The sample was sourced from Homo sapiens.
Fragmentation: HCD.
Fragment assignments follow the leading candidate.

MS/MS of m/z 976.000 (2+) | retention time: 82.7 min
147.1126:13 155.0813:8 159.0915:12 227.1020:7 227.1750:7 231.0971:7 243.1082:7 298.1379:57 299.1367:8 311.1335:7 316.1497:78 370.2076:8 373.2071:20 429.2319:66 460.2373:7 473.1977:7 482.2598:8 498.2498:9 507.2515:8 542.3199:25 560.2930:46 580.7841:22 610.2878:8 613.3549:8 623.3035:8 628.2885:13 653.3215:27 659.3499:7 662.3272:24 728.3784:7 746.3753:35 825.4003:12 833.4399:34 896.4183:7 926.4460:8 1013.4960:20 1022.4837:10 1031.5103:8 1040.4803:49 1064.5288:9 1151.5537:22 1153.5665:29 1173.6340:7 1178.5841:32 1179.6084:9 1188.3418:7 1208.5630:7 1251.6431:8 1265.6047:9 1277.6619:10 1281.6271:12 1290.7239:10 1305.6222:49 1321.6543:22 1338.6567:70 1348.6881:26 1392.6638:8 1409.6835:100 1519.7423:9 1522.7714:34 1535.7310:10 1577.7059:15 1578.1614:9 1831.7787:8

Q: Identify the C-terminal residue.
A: Lysine [K].

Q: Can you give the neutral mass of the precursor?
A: 1949.985 Da. Working: subtract the proton mass 1.00728 from the m/z, then multiply by 2.

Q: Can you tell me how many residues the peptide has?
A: It has 17 residues.

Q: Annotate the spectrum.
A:
- 147.1126: y1+ +K
- 662.3272: y5+
- 825.4003: y6+ +Y
- 926.4460: y7+ +T
- 1040.4803: y8+ +N
- 1153.5665: y9+ +I
- 1281.6271: y10+ +Q
- 1338.6567: y11+ +G
- 1409.6835: y12+ +A
- 1522.7714: y13+ +I
- 316.1497: b3+ +DSL
- 429.2319: b4+ +L
- 542.3199: b5+ +I
- 613.3549: b6+ +A
- 1022.4837: y8-H2O+
- 1392.6638: y12-NH3+
- 298.1379: b3-H2O+
- 227.1750: int(LL)
- 243.1082: int(QN)
- 370.2076: int(IAGQ)

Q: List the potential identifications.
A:
#1 DSLLIAGQINTYC[+57.0215]QNIK (confidence 99%)

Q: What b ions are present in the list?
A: b3, b4, b5 and b6.